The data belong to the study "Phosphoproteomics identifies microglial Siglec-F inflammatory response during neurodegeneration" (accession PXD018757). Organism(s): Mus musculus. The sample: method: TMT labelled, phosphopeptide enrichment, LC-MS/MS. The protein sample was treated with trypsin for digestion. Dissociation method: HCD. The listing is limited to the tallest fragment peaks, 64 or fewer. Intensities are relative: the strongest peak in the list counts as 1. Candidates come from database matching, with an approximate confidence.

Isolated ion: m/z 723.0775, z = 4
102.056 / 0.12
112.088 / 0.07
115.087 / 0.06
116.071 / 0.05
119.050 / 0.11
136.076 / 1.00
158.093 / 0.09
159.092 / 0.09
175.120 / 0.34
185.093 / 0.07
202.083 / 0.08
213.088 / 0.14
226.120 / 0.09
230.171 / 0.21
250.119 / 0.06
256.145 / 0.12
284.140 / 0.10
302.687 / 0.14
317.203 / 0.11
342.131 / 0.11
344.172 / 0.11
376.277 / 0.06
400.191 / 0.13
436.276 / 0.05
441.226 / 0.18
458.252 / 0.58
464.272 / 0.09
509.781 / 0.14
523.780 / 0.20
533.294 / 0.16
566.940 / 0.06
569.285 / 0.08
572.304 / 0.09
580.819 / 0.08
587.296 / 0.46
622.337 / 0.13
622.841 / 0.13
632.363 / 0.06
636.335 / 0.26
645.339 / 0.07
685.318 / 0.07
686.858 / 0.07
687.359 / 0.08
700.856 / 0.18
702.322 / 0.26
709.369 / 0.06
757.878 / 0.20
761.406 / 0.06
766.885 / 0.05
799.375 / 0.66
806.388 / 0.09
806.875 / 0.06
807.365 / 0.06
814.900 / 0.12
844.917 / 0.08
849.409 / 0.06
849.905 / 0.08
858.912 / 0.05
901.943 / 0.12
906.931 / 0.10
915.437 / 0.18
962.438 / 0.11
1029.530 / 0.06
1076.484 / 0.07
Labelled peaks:
| m/z | ion |
|---|---|
| 175.120 | y1+ +R |
| 458.252 | y3+ +PW |
| 587.296 | y4+ +E |
| 702.322 | y5+ +D |
| 799.375 | y6+ +P |
| 400.191 | y6++ |
| 962.438 | y7+ +Y |
| 1076.484 | y8+ +N |
| 317.203 | b1+ +(tmt)-S |
| 464.272 | b2+ +F |
| 685.318 | b9++ |
| 158.093 | y1-NH3+ |
| 344.172 | y2-NH3+ |
| 441.226 | y3-NH3+ |
| 569.285 | y4-H2O+ |
| 533.294 | b3-H3PO4+ |
| 632.363 | b4-H3PO4+ |
| 761.406 | b5-H3PO4+ |
| 523.780 | b7-H3PO4++ |
| 572.304 | b8-H3PO4++ |
| 636.335 | b9-H3PO4++ |
| 700.856 | b10-H3PO4++ |
| 757.878 | b11-H3PO4++ |
| 814.900 | b12-H3PO4++ |
| 915.437 | b14-H3PO4++ |
| 436.276 | a2+ |
| 185.093 | int. PD-CO |
| 202.083 | int. NS |
| 213.088 | int. PD |
| 226.120 | int. PQ |
| 256.145 | int. PW-CO |
| 284.140 | int. PW |
| 342.131 | int. PDE |
| 102.056 | immonium E |
| 112.088 | immonium R-NH3 |
| 136.076 | immonium Y |
| 159.092 | immonium W |
| 230.171 | tag ion |
Top hit: (tmt)-SFS(ph)VEREPQENNSNYPDEPWR 0.98
Calculated mass: 2888.2606 Da
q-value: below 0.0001
Source protein: RalBP1-associated Eps domain-containing protein 2 (Reps2, Q80XA6)
Residues: 243-263
Organism: Mus musculus
Measured neutral mass: 2888.281 Da
Order not fixed by the main ion series: S3-Q9, E10-S13, P19-W20